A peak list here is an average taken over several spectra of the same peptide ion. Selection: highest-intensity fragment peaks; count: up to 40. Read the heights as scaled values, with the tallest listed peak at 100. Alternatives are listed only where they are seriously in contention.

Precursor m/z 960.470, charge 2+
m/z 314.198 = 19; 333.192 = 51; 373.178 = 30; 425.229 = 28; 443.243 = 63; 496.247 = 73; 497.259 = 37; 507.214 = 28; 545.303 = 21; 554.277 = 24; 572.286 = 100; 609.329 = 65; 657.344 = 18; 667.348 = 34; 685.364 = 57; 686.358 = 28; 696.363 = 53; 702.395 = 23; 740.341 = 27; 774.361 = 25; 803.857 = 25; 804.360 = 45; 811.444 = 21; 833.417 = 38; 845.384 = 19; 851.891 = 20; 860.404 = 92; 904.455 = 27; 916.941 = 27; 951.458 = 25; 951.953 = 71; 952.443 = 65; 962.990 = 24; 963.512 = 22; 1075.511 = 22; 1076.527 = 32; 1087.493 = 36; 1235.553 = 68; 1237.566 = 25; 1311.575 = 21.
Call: SILEELC(cam)GNAHSIYWK - 99%
Modified residues: carbamidomethylation on C7 | Monoisotopic mass: 1918.9247 Da | Share of listed intensity explained: 81% | Bond coverage: 13 of 15
Labelled peaks: 333.192: y2 | 496.247: y3 | 609.329: y4 | 696.363: y5 | 833.417: y6 | 904.455: y7 | 1075.511: y9 | 1235.553: y10 | 803.857: y13 2+ | 860.404: y14 2+ | 916.941: y15 2+ | 314.198: b3 | 443.243: b4 | 572.286: b5 | 685.364: b6 | 845.384: b7 | 1087.493: b10 | 1311.575: b12 | 851.891: y14-NH3 2+ | 425.229: b4-H2O | 554.277: b5-H2O | 667.348: b6-H2O | 951.458: p-H2O 2+ | 951.953: p-NH3 2+ | 497.259: y3 isotope | 686.358: b6 isotope | 804.360: y13 2+ isotope | 952.443: p-NH3 2+ isotope

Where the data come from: organism=Zea mays. The spectra were recorded with CID fragmentation.